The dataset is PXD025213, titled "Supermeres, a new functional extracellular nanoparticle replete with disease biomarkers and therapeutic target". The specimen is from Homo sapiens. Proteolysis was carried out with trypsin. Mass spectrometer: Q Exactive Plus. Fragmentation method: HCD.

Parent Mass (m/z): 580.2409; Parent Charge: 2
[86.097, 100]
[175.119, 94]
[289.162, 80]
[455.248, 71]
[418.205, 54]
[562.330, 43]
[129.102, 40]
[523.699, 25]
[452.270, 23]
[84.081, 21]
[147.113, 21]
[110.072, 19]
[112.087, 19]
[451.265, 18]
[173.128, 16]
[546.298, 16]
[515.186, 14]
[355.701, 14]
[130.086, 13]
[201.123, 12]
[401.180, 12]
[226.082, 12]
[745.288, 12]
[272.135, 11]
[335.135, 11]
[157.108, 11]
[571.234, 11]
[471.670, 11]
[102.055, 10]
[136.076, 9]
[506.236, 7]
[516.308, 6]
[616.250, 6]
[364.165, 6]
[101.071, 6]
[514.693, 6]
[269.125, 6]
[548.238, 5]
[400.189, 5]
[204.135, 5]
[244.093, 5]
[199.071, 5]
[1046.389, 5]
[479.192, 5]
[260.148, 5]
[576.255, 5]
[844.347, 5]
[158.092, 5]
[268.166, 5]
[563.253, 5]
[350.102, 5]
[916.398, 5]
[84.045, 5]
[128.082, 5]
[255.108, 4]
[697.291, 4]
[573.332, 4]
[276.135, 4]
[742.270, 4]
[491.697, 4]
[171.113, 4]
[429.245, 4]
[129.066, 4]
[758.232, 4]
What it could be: {"ISDM[Oxidation]C[Trioxidation]KENR": "90%"}
PTMs: oxidation on M4 and trioxidation on C5; Elemental formula: C42H74N14O20S2; Monoisotopic mass: 1158.4645 Da; Precursor error: +2.3 ppm; Matched intensity: 58%; Backbone bonds with an ion: 7 of 8; Protein match: DNA replication licensing factor MCM2 (MCM2, P49736); Location: 219-227; Observed mass: 1158.467 Da; Order taken from the database: D3-M4
Peak assignments: immonium E-H2O at 84.045 | immonium K-NH3 at 84.081 | immonium L/I at 86.097 | immonium E at 102.055 | immonium R-NH3 at 112.087 | y1-H2O at 157.108 | y1-NH3 at 158.092 | a2 at 173.128 | y1 at 175.119 | b2 at 201.123 | internal EN-H2O at 226.082 | internal EN at 244.093 | y2-NH3 at 272.135 | y2 at 289.162 | internal SDM[Oxidation] at 350.102 | y3-NH3 at 401.180 | y3 at 418.205 | y7-NH3(2+) at 471.670 | y8-CH4SO(2+) at 491.697 | y8-H2O(2+) at 514.693 | y8-NH3(2+) at 515.186 | y8(2+) at 523.699 | y4 at 546.298 | p-CH4SO(2+) at 548.238 | p-H2O(2+) at 571.234 | y5 at 697.291 | b6 at 742.270 | y8 at 1046.389